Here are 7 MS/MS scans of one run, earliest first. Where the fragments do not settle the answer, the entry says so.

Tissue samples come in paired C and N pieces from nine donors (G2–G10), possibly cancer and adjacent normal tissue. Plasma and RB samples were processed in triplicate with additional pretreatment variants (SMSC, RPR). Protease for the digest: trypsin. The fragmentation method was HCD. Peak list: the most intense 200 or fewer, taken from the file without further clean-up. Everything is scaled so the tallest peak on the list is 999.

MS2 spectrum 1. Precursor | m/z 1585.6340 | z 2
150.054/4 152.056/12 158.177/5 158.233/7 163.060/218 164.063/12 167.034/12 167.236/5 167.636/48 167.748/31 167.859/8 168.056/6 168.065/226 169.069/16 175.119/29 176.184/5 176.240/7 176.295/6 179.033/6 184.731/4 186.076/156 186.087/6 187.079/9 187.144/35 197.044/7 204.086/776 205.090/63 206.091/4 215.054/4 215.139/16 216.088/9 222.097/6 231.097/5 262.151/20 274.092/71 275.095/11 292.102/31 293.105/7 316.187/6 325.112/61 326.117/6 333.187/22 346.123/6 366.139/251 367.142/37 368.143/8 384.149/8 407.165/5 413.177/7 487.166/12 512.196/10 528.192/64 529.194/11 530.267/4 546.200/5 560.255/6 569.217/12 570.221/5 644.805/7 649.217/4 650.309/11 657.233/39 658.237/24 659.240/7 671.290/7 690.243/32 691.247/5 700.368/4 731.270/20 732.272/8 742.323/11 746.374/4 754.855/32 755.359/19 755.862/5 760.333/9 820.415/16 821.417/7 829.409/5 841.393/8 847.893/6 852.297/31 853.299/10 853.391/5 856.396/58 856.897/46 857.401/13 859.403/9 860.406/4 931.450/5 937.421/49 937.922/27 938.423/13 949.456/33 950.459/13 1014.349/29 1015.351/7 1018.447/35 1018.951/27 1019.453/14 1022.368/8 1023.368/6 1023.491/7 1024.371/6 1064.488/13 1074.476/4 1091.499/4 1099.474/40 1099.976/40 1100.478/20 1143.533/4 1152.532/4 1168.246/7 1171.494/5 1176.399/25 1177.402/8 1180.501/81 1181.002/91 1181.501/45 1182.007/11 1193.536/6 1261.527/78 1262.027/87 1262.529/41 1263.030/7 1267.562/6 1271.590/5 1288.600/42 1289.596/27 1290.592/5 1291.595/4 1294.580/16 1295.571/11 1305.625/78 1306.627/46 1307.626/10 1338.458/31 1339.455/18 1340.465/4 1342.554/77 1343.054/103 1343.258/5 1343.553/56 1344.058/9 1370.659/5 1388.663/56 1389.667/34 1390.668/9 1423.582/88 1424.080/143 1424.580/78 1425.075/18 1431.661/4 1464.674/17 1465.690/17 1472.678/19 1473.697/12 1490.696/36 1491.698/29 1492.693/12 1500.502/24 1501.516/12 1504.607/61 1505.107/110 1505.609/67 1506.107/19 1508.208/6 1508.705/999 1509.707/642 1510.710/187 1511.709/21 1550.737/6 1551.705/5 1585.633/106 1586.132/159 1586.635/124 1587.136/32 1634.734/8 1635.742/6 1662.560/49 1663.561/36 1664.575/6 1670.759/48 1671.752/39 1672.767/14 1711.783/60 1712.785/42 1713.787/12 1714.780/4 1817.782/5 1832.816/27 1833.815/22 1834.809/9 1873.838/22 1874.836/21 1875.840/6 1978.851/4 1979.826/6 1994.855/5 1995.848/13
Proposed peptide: TLTEDEAVNASR plus an N-glycan near 1865 Da; its composition is open [very likely, 90%]
Labelled peaks:
- 175.12: y1
- 262.15: y2
- 333.19: y3
- 215.14: b2
- 742.32: b7-H2O
- 187.14: a2
- 168.07: HexNAc-2H2O oxonium
- 186.08: HexNAc-H2O oxonium
- 204.09: HexNAc oxonium
- 366.14: HexHexNAc oxonium
- 528.19: Hex2HexNAc oxonium
- 754.86: Y1++
- 856.40: Y2++
- 937.42: Y3++
- 1018.45: Y4++
- 1099.47: Y5++
- 1305.63: Y0
- 1508.71: Y1
- 1711.78: Y2
- 1873.84: Y3
- 1585.63: precursor++
- 186.09: int. NA
- 231.10: int. TE
- 346.12: int. TED
- 169.07: HexNAc-2H2O oxonium isotope
- 187.08: HexNAc-H2O oxonium isotope
- 205.09: HexNAc oxonium isotope
- 206.09: HexNAc oxonium 2nd isotope
- 367.14: HexHexNAc oxonium isotope
- 368.14: HexHexNAc oxonium 2nd isotope
- 529.19: Hex2HexNAc oxonium isotope
- 755.36: Y1++ isotope
- 755.86: Y1++ 2nd isotope
- 856.90: Y2++ isotope
- 857.40: Y2++ 2nd isotope
- 937.92: Y3++ isotope
- 938.42: Y3++ 2nd isotope
- 1018.95: Y4++ isotope
- 1019.45: Y4++ 2nd isotope
- 1099.98: Y5++ isotope
- 1100.48: Y5++ 2nd isotope
- 1306.63: Y0 isotope
- 1307.63: Y0 2nd isotope
- 1509.71: Y1 isotope
- 1510.71: Y1 2nd isotope
- 1511.71: Y1 3rd isotope
- 1586.13: precursor++ isotope
- 1586.64: precursor++ 2nd isotope
- 1587.14: precursor++ 3rd isotope
- 1712.79: Y2 isotope
- 1713.79: Y2 2nd isotope
- 1714.78: Y2 3rd isotope
- 1874.84: Y3 isotope
- 1875.84: Y3 2nd isotope

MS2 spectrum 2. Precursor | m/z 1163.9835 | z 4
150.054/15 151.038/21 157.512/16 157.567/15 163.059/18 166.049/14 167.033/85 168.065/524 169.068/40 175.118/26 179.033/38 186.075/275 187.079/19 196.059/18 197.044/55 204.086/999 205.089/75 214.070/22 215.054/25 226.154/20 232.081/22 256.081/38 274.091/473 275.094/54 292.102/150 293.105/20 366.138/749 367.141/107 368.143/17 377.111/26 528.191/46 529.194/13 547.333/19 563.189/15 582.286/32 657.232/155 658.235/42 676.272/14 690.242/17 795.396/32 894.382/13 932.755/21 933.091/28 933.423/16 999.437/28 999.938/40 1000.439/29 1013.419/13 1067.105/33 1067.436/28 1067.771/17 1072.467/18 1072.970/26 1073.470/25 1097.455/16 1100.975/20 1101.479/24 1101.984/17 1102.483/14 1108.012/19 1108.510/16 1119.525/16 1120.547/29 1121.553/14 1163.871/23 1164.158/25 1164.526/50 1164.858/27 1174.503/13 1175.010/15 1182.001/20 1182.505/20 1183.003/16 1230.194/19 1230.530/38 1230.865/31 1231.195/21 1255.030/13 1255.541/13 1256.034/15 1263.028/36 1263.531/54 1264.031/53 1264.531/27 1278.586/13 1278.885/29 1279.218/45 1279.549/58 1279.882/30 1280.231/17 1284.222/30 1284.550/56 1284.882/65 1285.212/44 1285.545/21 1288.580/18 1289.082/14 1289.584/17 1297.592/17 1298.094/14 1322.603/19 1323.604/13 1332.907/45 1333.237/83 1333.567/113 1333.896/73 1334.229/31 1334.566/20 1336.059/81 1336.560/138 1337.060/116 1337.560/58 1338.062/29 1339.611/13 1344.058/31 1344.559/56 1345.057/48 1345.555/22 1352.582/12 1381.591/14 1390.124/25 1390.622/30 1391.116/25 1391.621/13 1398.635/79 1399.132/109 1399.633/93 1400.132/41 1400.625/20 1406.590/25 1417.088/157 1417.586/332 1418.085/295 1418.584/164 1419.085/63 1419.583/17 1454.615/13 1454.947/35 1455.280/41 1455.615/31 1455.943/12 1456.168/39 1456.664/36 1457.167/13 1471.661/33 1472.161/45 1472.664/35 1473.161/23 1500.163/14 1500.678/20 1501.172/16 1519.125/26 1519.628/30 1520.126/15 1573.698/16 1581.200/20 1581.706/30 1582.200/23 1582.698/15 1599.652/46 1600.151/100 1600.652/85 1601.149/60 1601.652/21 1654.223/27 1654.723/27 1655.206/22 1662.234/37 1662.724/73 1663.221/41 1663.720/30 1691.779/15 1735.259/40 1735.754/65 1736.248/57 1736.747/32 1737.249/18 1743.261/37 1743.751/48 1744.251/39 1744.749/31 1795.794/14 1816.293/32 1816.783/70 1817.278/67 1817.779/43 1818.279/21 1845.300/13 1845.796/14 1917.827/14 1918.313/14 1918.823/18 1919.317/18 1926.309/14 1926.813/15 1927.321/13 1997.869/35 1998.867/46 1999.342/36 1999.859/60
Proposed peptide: no reliable match

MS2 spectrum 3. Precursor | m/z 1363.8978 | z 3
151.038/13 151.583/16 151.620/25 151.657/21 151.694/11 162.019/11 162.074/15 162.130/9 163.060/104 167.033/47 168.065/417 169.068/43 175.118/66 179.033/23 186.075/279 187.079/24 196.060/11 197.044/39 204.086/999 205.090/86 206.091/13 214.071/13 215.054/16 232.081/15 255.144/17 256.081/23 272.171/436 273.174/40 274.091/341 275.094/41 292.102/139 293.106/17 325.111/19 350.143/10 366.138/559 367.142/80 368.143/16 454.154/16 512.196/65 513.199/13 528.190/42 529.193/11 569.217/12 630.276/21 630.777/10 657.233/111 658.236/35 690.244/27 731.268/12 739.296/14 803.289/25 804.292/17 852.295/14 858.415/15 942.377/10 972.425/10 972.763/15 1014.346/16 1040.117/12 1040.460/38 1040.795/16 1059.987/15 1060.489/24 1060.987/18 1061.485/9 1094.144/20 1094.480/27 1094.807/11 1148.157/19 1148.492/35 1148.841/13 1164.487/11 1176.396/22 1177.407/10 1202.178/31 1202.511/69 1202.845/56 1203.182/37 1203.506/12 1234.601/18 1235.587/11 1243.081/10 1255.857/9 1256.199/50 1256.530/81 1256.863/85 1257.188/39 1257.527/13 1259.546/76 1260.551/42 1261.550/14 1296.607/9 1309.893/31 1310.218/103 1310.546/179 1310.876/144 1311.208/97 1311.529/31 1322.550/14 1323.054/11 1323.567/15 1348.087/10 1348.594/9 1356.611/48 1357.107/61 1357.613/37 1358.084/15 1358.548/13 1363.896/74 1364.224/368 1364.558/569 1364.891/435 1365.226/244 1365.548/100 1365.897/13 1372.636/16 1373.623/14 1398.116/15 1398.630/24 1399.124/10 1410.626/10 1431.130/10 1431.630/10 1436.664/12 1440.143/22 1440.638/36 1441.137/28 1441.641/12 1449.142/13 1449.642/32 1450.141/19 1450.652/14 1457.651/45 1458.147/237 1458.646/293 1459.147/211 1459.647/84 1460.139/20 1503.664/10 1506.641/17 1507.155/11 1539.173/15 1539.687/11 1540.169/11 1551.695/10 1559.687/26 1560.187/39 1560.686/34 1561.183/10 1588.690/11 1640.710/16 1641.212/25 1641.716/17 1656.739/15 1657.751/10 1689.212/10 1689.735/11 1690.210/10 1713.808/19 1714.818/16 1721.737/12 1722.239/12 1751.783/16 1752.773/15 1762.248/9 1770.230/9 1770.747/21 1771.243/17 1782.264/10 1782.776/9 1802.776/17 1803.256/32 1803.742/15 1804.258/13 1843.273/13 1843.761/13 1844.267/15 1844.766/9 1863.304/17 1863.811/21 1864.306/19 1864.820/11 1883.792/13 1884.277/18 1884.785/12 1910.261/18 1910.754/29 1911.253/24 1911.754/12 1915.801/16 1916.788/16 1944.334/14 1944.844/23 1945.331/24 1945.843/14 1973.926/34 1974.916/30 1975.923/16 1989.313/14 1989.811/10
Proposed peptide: no peptide assigned

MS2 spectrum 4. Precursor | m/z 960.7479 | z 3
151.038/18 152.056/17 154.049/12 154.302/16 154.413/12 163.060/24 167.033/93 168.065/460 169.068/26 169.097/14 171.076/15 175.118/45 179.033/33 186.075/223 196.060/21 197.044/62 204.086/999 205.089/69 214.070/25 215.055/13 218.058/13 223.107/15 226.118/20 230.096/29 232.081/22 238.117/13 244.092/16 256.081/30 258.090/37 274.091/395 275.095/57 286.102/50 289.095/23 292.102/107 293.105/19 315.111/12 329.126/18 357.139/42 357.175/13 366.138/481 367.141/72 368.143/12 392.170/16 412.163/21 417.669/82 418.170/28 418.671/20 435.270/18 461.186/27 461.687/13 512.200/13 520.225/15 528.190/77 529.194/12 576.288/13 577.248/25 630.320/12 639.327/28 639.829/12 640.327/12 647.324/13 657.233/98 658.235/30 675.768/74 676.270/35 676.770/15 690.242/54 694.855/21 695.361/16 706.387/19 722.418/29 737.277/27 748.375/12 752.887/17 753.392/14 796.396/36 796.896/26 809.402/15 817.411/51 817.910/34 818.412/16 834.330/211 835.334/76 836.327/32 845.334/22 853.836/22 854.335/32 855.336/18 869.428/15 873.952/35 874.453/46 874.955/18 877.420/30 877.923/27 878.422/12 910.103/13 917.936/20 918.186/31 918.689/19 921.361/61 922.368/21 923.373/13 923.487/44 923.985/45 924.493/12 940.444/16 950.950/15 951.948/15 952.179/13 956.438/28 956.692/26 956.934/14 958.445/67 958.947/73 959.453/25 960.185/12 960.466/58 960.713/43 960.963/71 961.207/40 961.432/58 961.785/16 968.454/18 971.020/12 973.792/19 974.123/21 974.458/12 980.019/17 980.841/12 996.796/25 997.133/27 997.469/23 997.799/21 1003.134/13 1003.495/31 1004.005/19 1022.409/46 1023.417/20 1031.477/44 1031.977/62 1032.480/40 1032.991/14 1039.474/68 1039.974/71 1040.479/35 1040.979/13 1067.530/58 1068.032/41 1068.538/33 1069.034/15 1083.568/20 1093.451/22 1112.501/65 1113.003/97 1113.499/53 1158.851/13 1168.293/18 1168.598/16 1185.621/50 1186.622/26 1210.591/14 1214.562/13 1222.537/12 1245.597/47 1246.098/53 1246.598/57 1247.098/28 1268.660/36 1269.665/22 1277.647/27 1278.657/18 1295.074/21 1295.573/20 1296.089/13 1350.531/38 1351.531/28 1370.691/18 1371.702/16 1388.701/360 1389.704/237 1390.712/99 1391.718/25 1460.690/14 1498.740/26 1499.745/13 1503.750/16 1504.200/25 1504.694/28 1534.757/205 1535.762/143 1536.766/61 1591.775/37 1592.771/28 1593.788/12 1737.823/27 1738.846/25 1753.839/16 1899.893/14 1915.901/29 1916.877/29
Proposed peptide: SYN[Glycan:HexNAc3Hex4Fuc1NeuAc1]VTSVLFR [very likely, 90%]
Precursor error: +0.1 ppm
Explained intensity: 54%
Labelled peaks:
- 175.12: y1
- 435.27: y3
- 722.42: y6
- 223.11: a2
- 168.07: HexNAc-2H2O oxonium
- 186.08: HexNAc-H2O oxonium
- 204.09: HexNAc oxonium
- 274.09: NeuAc-H2O oxonium
- 292.10: NeuAc oxonium
- 366.14: HexHexNAc oxonium
- 528.19: Hex2HexNAc oxonium
- 657.23: HexHexNAcNeuAc oxonium
- 694.86: Y1++
- 796.40: Y2++
- 869.43: Y2+Fuc++
- 877.42: Y3++
- 958.45: Y4++
- 1039.47: Y5++
- 1185.62: Y0
- 1388.70: Y1
- 1534.76: Y1+Fuc
- 1591.78: Y2
- 1737.82: Y2+Fuc
- 1753.84: Y3
- 1915.90: Y4
- 169.07: HexNAc-2H2O oxonium isotope
- 205.09: HexNAc oxonium isotope
- 275.10: NeuAc-H2O oxonium isotope
- 293.11: NeuAc oxonium isotope
- 367.14: HexHexNAc oxonium isotope
- 368.14: HexHexNAc oxonium 2nd isotope
- 529.19: Hex2HexNAc oxonium isotope
- 658.24: HexHexNAcNeuAc oxonium isotope
- 695.36: Y1++ isotope
- 796.90: Y2++ isotope
- 877.92: Y3++ isotope
- 878.42: Y3++ 2nd isotope
- 958.95: Y4++ isotope
- 959.45: Y4++ 2nd isotope
- 1039.97: Y5++ isotope
- 1040.48: Y5++ 2nd isotope
- 1040.98: Y5++ 3rd isotope
- 1186.62: Y0 isotope
- 1389.70: Y1 isotope
- 1390.71: Y1 2nd isotope
- 1391.72: Y1 3rd isotope
- 1535.76: Y1+Fuc isotope
- 1536.77: Y1+Fuc 2nd isotope
- 1592.77: Y2 isotope

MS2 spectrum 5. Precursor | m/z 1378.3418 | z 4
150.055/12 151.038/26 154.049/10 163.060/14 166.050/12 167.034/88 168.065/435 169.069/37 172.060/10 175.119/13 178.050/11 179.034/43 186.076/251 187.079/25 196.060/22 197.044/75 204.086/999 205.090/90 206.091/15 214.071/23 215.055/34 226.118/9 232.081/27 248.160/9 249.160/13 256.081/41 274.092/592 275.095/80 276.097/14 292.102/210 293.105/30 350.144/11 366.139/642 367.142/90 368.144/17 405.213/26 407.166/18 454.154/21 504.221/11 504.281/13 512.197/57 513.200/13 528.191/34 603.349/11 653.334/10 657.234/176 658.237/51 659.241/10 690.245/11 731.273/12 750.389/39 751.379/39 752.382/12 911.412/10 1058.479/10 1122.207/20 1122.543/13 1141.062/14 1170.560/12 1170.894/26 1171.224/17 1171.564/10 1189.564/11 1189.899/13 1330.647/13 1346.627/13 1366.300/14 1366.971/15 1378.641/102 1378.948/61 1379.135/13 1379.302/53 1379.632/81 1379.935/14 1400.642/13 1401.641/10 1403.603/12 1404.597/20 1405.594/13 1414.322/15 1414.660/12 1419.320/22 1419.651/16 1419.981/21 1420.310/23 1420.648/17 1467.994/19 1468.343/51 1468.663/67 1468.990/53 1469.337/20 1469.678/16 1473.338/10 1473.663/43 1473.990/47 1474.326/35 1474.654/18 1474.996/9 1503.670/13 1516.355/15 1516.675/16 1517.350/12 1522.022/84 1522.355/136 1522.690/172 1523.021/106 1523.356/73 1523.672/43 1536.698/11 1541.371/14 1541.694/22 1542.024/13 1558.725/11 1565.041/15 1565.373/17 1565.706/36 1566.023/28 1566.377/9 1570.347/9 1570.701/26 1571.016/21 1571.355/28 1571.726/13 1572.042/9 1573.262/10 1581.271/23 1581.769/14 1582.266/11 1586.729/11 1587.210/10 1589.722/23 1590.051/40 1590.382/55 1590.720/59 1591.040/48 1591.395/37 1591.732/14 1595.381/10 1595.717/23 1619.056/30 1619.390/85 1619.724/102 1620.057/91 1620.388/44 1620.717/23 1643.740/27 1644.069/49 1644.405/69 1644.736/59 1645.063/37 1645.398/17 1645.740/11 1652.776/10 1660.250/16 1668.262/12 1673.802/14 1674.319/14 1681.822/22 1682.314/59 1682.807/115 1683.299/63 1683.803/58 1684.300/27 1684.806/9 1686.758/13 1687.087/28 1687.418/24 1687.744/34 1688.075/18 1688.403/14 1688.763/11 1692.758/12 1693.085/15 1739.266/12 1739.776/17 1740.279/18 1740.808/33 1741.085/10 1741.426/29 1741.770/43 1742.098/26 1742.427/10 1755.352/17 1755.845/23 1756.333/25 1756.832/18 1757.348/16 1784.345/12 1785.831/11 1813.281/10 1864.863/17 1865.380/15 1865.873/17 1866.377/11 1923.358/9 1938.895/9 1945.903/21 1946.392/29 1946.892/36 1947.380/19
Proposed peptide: no confident match

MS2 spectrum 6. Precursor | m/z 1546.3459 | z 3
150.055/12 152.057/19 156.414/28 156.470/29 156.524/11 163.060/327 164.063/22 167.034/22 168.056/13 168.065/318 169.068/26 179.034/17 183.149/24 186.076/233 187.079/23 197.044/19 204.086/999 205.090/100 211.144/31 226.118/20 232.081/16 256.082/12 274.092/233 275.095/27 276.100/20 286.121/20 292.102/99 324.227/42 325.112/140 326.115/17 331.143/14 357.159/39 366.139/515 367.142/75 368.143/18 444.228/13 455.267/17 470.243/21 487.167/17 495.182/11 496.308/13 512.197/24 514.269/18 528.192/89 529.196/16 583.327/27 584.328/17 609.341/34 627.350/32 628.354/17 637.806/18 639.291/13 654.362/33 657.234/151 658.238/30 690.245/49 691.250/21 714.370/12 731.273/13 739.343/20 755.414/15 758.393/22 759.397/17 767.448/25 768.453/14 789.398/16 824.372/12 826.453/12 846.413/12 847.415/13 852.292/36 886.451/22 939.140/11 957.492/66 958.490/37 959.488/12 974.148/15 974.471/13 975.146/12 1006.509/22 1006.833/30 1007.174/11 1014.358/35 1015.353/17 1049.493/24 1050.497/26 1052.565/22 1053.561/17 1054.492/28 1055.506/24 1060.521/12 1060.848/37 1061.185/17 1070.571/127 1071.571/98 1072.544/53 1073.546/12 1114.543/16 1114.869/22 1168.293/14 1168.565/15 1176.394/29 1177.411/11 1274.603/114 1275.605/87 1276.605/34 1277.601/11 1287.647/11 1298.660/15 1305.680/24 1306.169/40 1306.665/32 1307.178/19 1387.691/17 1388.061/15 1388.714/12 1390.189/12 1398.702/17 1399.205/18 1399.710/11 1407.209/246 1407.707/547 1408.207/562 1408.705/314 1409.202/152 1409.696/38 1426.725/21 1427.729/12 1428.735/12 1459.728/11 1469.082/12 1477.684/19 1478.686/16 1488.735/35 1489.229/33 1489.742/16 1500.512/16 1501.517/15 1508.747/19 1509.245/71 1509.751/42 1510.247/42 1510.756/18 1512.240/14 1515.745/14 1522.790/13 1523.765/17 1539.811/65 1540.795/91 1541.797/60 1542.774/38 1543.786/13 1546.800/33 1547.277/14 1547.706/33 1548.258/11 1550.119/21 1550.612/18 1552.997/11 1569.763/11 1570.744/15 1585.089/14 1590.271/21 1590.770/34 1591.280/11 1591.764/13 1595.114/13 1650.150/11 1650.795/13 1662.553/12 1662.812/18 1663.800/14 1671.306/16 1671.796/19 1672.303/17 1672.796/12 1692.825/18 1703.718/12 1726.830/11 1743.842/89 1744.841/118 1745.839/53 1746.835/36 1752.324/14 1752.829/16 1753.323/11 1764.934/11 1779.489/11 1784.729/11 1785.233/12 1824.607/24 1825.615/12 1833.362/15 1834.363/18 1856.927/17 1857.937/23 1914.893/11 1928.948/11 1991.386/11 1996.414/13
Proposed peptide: MATPLLMQALPMGALPQGPMQNATK plus an N-glycan near 2027 Da; its composition is open [very likely, 90%]
Labelled peaks:
- 789.40: y7
- 514.27: b5
- 627.35: b6
- 758.39: b7
- 886.45: b8
- 957.49: b9
- 1070.57: b10
- 1298.66: b12
- 1426.73: b14
- 1539.81: b15
- 1054.49: y10-NH3
- 286.12: b3-H2O
- 609.34: b6-H2O
- 1052.57: b10-H2O
- 1522.79: b15-NH3
- 168.07: HexNAc-2H2O oxonium
- 186.08: HexNAc-H2O oxonium
- 204.09: HexNAc oxonium
- 366.14: HexHexNAc oxonium
- 528.19: Hex2HexNAc oxonium
- 1305.68: Y0++
- 1407.21: Y1++
- 1508.75: Y2++
- 183.15: int. PL-CO
- 211.14: int. PL
- 226.12: int. PQ
- 324.23: int. PLL
- 331.14: int. MQA
- 357.16: int. PMQ
- 444.23: int. LMQA
- 455.27: int. PLLM
- 470.24: int. PMGAL
- 583.33: int. PLLMQ
- 639.29: int. PQGPMQ
- 654.36: int. PLLMQA
- 169.07: HexNAc-2H2O oxonium isotope
- 187.08: HexNAc-H2O oxonium isotope
- 205.09: HexNAc oxonium isotope
- 367.14: HexHexNAc oxonium isotope
- 368.14: HexHexNAc oxonium 2nd isotope
- 529.20: Hex2HexNAc oxonium isotope
- 584.33: int. PLLMQ isotope
- 628.35: b6 isotope
- 759.40: b7 isotope
- 958.49: b9 isotope
- 959.49: b9 2nd isotope
- 1053.56: b10-H2O isotope
- 1071.57: b10 isotope
- 1407.71: Y1++ isotope
- 1408.21: Y1++ 2nd isotope
- 1408.71: Y1++ 3rd isotope
- 1427.73: b14 isotope
- 1428.74: b14 2nd isotope

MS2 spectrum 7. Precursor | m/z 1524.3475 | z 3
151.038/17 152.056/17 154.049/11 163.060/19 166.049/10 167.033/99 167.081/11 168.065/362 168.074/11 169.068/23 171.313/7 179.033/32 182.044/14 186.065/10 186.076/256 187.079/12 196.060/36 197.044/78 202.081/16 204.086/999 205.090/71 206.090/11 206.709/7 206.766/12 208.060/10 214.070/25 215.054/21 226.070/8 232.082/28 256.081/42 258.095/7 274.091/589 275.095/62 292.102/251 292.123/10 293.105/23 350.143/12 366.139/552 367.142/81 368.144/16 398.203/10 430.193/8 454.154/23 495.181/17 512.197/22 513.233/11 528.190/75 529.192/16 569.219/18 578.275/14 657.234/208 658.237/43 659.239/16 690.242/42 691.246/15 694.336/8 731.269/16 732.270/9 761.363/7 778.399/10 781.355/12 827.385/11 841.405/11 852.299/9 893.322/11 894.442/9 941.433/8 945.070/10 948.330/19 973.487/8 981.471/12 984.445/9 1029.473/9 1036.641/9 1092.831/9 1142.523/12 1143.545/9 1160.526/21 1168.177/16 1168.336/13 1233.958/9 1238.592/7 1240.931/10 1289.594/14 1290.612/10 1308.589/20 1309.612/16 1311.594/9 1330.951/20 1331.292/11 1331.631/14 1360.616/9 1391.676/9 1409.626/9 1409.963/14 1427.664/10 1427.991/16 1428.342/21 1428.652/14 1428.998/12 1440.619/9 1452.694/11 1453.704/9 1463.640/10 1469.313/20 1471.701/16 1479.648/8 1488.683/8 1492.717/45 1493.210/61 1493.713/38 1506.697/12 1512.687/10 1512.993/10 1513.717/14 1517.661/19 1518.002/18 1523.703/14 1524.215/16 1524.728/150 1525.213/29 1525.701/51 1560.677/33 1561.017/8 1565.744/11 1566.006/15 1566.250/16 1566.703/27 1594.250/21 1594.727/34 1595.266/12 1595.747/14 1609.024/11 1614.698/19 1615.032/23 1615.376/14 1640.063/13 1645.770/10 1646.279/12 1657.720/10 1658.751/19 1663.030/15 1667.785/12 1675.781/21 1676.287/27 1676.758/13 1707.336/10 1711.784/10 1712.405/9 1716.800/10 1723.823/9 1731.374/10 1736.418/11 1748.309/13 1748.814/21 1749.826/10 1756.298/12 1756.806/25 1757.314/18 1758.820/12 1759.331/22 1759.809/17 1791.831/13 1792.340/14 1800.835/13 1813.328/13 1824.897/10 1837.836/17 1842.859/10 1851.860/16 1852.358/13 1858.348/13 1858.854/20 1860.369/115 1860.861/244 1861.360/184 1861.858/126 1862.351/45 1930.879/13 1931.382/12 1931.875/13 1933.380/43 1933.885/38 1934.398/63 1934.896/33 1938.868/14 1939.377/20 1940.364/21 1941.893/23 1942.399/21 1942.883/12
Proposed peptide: SNLDPSNVDSLFYAAQASQALSGC[Carbamidomethyl]EISISNETK carrying about 1054 Da of N-glycan of unsettled composition [very likely, 90%]
Labelled peaks:
- 578.28: y5
- 202.08: b2
- 827.39: b8
- 1142.52: b11
- 1289.59: b12
- 1594.73: b15
- 168.07: HexNAc-2H2O oxonium
- 186.08: HexNAc-H2O oxonium
- 204.09: HexNAc oxonium
- 366.14: HexHexNAc oxonium
- 528.19: Hex2HexNAc oxonium
- 1758.82: Y0++
- 1860.37: Y1++
- 398.20: int. PSNV
- 169.07: HexNAc-2H2O oxonium isotope
- 187.08: HexNAc-H2O oxonium isotope
- 205.09: HexNAc oxonium isotope
- 367.14: HexHexNAc oxonium isotope
- 368.14: HexHexNAc oxonium 2nd isotope
- 529.19: Hex2HexNAc oxonium isotope
- 1759.33: Y0++ isotope
- 1860.86: Y1++ isotope
- 1861.36: Y1++ 2nd isotope
- 1861.86: Y1++ 3rd isotope